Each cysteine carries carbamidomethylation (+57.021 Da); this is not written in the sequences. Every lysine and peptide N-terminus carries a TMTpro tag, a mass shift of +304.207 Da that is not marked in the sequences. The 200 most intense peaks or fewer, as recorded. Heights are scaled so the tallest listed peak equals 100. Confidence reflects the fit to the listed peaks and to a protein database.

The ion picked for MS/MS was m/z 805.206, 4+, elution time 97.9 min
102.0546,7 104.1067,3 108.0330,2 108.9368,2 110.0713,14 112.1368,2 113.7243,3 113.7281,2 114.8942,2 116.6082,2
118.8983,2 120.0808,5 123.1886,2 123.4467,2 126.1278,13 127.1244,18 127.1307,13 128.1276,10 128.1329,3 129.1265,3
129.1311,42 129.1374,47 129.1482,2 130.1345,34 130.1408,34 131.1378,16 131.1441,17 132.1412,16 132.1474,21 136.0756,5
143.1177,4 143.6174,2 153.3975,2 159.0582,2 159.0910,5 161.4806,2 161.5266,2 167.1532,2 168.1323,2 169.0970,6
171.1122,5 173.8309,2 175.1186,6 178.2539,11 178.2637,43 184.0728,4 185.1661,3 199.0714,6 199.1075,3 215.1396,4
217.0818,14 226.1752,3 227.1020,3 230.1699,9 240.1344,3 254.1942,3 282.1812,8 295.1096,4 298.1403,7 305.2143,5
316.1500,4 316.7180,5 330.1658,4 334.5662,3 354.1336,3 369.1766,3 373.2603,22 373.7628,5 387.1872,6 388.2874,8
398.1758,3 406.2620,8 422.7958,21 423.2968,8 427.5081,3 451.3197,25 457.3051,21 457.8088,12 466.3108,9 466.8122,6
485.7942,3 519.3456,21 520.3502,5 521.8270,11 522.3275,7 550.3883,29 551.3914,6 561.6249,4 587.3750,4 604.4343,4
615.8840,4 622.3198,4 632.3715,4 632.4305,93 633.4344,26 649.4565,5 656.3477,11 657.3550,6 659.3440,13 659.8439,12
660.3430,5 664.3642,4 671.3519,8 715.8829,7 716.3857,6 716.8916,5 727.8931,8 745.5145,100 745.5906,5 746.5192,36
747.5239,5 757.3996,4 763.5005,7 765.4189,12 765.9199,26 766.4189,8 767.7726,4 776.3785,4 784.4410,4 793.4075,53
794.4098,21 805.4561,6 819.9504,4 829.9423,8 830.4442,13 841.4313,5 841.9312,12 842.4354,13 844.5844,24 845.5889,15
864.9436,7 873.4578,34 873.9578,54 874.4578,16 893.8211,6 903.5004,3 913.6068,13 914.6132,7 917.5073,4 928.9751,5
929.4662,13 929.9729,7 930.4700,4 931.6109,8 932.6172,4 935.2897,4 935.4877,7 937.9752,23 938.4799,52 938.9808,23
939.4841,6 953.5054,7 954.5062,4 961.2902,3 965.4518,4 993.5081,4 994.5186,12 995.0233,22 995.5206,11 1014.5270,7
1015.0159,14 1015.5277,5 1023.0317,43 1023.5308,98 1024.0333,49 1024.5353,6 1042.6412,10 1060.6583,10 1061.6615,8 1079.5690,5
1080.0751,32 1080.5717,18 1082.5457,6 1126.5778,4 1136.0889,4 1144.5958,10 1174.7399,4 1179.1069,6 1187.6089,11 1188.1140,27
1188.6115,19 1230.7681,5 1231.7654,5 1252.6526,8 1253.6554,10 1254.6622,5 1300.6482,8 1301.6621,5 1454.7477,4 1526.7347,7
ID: TLLLVSELGLESEVLPVRGDHPAAQNR [firm, 99%]
PTMs: only the fixed ones | Intensity explained: 66% | Bond coverage: 19 of 26 | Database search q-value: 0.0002 | Source protein: Protoporphyrinogen oxidase (Ppox, P51175) | Location: 71-97 | Taxon: Mus musculus | Precursor neutral mass: 3216.795 Da | Residues the ladder does not order: P16-R18, G19-D20, P22-N26
Peaks accounted for: 175.1186 y1; 656.3477 y6; 793.4075 y7; 965.4518 y9; 659.3440 y12^2; 715.8829 y13^2; 765.4189 y14^2; 829.9423 y15^2; 873.4578 y16^2; 937.9752 y17^2; 994.5186 y18^2; 1023.0317 y19^2; 1079.5690 y20^2; 1187.6089 y22^2; 406.2620 b1; 519.3456 b2; 632.4305 b3; 745.5145 b4; 844.5844 b5; 931.6109 b6; 1060.6583 b7; 1230.7681 b9; 776.3785 y7-NH3; 1300.6482 y12-NH3; 864.9436 y16-NH3^2; 928.9751 y17-H2O^2; 929.4662 y17-NH3^2; 1014.5270 y19-NH3^2; 1179.1069 y22-NH3^2; 913.6068 b6-H2O; 1042.6412 b7-H2O; 604.4343 a3; 143.1177 internal-LG-CO; 169.0970 internal-PA; 171.1122 internal-LG; 199.0714 internal-SE-H2O; 217.0818 internal-SE; 240.1344 internal-PAA; 298.1403 internal-VSE-H2O; 316.1500 internal-VSE; 330.1658 internal-SEL; 387.1872 internal-SELG; 466.3108 internal-LPVR; 102.0546 immonium E; 110.0713 immonium H; 305.2143 cleaved tag; 126.1278 reporter; 127.1244 reporter; 127.1307 reporter; 128.1276 reporter; 128.1329 reporter; 129.1265 reporter; 129.1311 reporter; 129.1374 reporter; 130.1345 reporter; 130.1408 reporter; 131.1378 reporter; 131.1441 reporter; 132.1412 reporter; 132.1474 reporter; 520.3502 b2 iso1; 633.4344 b3 iso1; 657.3550 y6 iso1; 659.8439 y12^2 iso1; 660.3430 y12^2 iso2; 716.3857 y13^2 iso1; 716.8916 y13^2 iso2; 746.5192 b4 iso1; 747.5239 b4 iso2; 794.4098 y7 iso1; 830.4442 y15^2 iso1; 845.5889 b5 iso1; 873.9578 y16^2 iso1; 874.4578 y16^2 iso2; 914.6132 b6-H2O iso1; 929.9729 y17-NH3^2 iso1; 930.4700 y17-NH3^2 iso2; 932.6172 b6 iso1; 995.0233 y18^2 iso1; 995.5206 y18^2 iso2; 1023.5308 y19^2 iso1; 1024.0333 y19^2 iso2; 1024.5353 y19^2 iso3; 1061.6615 b7 iso1; 1188.1140 y22^2 iso1; 1188.6115 y22^2 iso2; 1231.7654 b9 iso1; 1301.6621 y12-NH3 iso1

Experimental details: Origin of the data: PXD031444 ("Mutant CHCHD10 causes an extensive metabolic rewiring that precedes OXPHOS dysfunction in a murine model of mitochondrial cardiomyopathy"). The sample under study is from Mus musculus. Conditions of this sample: material: heart. The digestion used trypsin. Fragmentation by HCD; spectra measured on Orbitrap Fusion Lumos.